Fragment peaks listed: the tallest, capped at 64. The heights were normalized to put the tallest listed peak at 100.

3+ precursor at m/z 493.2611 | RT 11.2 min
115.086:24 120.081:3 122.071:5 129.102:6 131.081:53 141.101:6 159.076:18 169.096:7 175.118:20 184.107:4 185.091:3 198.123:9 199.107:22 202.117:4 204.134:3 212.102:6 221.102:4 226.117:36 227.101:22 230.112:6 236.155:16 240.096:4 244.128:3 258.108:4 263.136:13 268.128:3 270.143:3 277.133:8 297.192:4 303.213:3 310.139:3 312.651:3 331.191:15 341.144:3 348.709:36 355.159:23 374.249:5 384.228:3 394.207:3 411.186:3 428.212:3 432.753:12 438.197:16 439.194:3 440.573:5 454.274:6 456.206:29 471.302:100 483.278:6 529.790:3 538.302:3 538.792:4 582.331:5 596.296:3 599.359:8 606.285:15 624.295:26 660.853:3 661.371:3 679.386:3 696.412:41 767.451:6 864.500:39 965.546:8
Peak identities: a2 at 131.081, int(AP-CO) at 141.101, b2 at 159.076, int(AP) at 169.096, y1 at 175.118, int(PQ-CO) at 198.123, int(TP) at 199.107, int(QT-CO) at 202.117, int(QT-H2O) at 212.102, int(PQ) at 226.117, int(PE) at 227.101, int(QT) at 230.112, y4²⁺ at 236.155, int(EQ-H2O) at 240.096, int(EQ) at 258.108, int(TPA) at 270.143, int(PAK) at 297.192, y2 at 303.213, y6²⁺ at 348.709, int(PEQ) at 355.159, y3 at 374.249, y7²⁺ at 384.228, int(PAPQ) at 394.207, y8²⁺ at 432.753, y12³⁺ at 440.573, y4-NH3 at 454.274, int(PEQT) at 456.206, y4 at 471.302, y9²⁺ at 483.278, y10-H2O²⁺ at 538.302, y10-NH3²⁺ at 538.792, y5-NH3 at 582.331, y5 at 599.359, int(PEQTPA) at 624.295, y6-NH3 at 679.386, y6 at 696.412, y7 at 767.451, y8 at 864.500, y9 at 965.546
Candidate: SAPEQTPAPQPAKR (prob. 0.99)
PTMs: none
Theoretical neutral mass: 1476.7685 Da
Mass error: -4.7 ppm
Intensity explained: 80%
Backbone bonds with an ion: 10 of 13
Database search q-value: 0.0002
From protein: Chlorite dismutase (cld2, A0A0K2GDB5)
Protein positions: 2-15
Species: Nitrospira moscoviensis
Observed mass: 1476.761 Da
Residues whose order the peaks leave open: S1-A2, P3-Q5

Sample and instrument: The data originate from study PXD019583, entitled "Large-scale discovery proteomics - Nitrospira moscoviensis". The biological source of the sample is Nitrospira moscoviensis. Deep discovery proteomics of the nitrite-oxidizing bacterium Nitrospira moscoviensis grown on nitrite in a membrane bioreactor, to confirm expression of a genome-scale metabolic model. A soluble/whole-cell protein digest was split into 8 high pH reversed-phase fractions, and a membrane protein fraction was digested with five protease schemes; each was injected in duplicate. Recorded for this sample: run type: fraction series; strain: M-1; genome: NZ_CP011801.1; material: cells; medium: NOB mineral salts medium with nitrite; setting: membrane bioreactor, steady state; extract: soluble protein fraction, high pH reversed-phase fractionated; fraction: high pH fraction 2. For digestion, trypsin was used. The spectra were recorded on Q Exactive.